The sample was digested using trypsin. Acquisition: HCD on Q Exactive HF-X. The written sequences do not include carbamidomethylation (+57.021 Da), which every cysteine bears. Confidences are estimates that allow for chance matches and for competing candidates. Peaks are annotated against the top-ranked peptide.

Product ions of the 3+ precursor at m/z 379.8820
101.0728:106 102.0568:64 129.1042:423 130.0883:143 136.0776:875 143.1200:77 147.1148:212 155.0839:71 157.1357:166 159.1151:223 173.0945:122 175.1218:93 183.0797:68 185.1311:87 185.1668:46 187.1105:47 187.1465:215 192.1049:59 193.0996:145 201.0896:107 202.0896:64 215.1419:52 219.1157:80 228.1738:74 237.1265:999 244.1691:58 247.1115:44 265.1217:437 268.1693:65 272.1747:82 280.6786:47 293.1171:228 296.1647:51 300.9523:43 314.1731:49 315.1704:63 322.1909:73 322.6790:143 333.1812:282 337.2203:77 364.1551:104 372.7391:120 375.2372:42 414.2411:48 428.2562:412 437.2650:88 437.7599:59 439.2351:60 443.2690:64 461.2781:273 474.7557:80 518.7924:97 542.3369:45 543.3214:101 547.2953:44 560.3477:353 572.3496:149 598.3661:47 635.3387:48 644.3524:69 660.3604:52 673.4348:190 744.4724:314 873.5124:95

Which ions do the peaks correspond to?
- 147.1148: y1
- 333.1812: y3
- 461.2781: y4
- 560.3477: y5
- 280.6786: y5++
- 673.4348: y6
- 337.2203: y6++
- 744.4724: y7
- 372.7391: y7++
- 873.5124: y8
- 437.2650: y8++
- 518.7924: y9++
- 265.1217: b2
- 129.1042: y1-H2O
- 130.0883: y1-NH3
- 315.1704: y3-H2O
- 443.2690: y4-H2O
- 542.3369: y5-H2O
- 543.3214: y5-NH3
- 428.2562: y8-H2O++
- 247.1115: b2-H2O
- 237.1265: a2
- 157.1357: internal AI-CO
- 173.0945: internal EA-CO
- 183.0797: internal EA-H2O
- 185.1311: internal AI
- 201.0896: internal EA
- 228.1738: internal VK
- 293.1171: internal YE
- 296.1647: internal EAI-H2O
- 314.1731: internal EAI
- 364.1551: internal YEA
- 414.2411: internal VKGE
- 102.0568: immonium E
- 136.0776: immonium Y

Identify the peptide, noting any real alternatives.
TYEAIVKGEK
Certainty: 0.99

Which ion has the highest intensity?
The identity of the m/z 237.1265 peak is a2: the first 2 residues (TY), charge 1+, minus CO.